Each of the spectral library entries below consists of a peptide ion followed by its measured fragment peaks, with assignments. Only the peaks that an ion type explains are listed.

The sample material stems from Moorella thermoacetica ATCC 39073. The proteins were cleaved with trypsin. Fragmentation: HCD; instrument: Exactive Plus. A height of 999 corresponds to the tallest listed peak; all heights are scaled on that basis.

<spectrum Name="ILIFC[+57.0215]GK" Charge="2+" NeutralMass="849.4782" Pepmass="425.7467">
<mz_array>84.081 86.097 120.081 129.102 130.086 133.043 147.113 199.180 204.134 227.175 233.165 261.159 308.107 364.164 417.228 421.190 511.232 624.315 737.398</mz_array>
<intensity_array>32 999 147 44 14 36 31 280 44 97 18 16 15 149 12 18 115 130 35</intensity_array>
<assignment>"immonium K-NH3" "immonium L/I" "immonium F" "y_1-H2O" "y_1-NH3" "immonium C(cam)" "y_1" "a_2" "y_2" "b_2" "int. IF-CO" "int. IF" "int. FC[+57.0215]" "y_3" "parent-NH3 2+" "int. IFC[+57.0215]" "y_4" "y_5" "y_6"</assignment>
</spectrum>
Estimated probability: 0.99